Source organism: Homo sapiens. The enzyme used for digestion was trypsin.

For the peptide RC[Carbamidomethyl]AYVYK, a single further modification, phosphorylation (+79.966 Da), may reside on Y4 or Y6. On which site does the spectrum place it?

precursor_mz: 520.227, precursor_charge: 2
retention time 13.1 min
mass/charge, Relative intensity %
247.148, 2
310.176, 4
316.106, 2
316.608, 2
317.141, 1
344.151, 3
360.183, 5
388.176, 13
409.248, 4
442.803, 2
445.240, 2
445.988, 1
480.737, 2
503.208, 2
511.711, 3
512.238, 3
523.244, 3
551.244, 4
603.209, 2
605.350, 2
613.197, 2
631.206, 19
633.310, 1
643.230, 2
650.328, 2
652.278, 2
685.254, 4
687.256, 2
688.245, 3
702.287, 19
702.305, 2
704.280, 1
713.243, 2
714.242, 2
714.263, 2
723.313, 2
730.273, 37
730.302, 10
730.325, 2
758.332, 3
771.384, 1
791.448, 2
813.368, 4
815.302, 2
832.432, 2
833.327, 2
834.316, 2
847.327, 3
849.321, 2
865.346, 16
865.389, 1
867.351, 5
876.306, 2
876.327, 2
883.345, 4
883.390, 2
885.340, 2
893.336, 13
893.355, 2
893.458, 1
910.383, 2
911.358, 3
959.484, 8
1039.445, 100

Assigned site Y4: RC[Carbamidomethyl]AY[Phospho]VYK. The ions y2 at 310.176, b4 at 631.206 and b5 at 730.273 fit Y4 and not Y6.

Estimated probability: 99%
Matched peaks:
y2: 310.176
b4++: 316.106
b2: 317.141
a3: 360.183
b3: 388.176
y3: 409.248
parent-NH3++: 511.711
a4: 603.209
b4-H2O: 613.197
b4: 631.206
y4: 652.278
b5-NH3: 713.243
y5: 723.313
b5: 730.273
a6: 865.346
b6-NH3: 876.306
y6: 883.345
b6: 893.336
parent: 1039.445